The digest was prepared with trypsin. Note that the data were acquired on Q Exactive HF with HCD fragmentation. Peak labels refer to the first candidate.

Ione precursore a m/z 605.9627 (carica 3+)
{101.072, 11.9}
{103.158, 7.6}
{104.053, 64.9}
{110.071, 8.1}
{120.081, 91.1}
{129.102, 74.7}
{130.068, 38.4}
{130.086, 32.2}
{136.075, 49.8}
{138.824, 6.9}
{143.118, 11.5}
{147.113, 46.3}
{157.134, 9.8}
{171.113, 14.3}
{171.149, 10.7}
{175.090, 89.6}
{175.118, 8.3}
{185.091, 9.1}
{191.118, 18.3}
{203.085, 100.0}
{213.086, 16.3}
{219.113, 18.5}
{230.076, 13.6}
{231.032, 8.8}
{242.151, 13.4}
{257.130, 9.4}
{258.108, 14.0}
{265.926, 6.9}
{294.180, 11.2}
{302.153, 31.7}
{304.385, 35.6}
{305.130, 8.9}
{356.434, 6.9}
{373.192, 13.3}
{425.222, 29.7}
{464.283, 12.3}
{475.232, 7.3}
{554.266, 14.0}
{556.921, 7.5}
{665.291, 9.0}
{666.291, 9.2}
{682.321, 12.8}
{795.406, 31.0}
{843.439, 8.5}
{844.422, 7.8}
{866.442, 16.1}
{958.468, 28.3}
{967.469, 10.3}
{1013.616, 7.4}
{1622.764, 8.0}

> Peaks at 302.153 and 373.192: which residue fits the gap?
The distance between the peaks is 71.039, which fits the residue mass of alanine (A), 71.037.

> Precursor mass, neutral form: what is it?
1814.866 Da, calculated as (m/z − 1.00728) × 3.

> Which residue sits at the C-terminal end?
Lysine, K.

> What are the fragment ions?
101.072 -> imm Q, 104.053 -> imm M, 120.081 -> imm F, 129.102 -> y_1-H2O, 130.086 -> y_1-NH3, 143.118 -> internal AV-CO, 147.113 -> y_1, 171.113 -> internal AV, 175.090 -> a_2, 191.118 -> internal AF-CO, 203.085 -> b_2, 219.113 -> internal AF, 242.151 -> internal IQ, 258.108 -> internal QE, 294.180 -> y_2, 302.153 -> b_3, 373.192 -> b_4, 425.222 -> y_3, 554.266 -> y_4, 665.291 -> y_5-NH3, 682.321 -> y_5, 795.406 -> y_6, 866.442 -> y_7

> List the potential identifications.
MAVAFAGNSTAIQEMFK (99%)

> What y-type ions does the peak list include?
y1, y2, y3, y4, y5, y6 and y7.